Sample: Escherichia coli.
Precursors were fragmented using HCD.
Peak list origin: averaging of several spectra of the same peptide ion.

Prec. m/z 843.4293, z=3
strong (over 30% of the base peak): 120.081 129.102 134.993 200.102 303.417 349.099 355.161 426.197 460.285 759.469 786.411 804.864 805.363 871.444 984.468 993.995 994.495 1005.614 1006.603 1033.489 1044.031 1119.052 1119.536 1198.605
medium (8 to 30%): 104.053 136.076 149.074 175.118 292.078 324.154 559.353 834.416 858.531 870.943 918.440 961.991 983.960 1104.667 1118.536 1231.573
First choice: QATAAVM[Oxidation]VSM[Oxidation]DDTAVFVTVVGQKK
Probability: 0.90
Modifications: oxidation on M7 and oxidation on M10
Monoisotopic mass: 2527.2662 Da
Source protein: Polyribonucleotide nucleotidyltransferase (pnp, P05055)
Position in protein: 26-49
Organism: Escherichia coli
Stretches of unproven order: Q1-A2, T3-V6, M7-V8, S9-A14, T18-V19, G21-K24
What each peak is:
  1005.614 y9
  994.495 y18 2+ M+1
  759.469 y7
  426.197 b5-NH3
  355.161 b4-NH3
  993.995 y18 2+
  129.102 y1-H2O
  1006.603 y9 M+1
  871.444 y16 2+ M+1
  460.285 y4
  200.102 b2
  120.081 immonium F
  1104.667 y10
  961.991 y18-CH4SO 2+
  870.943 y16 2+
  858.531 y8
  104.053 immonium M
  559.353 y5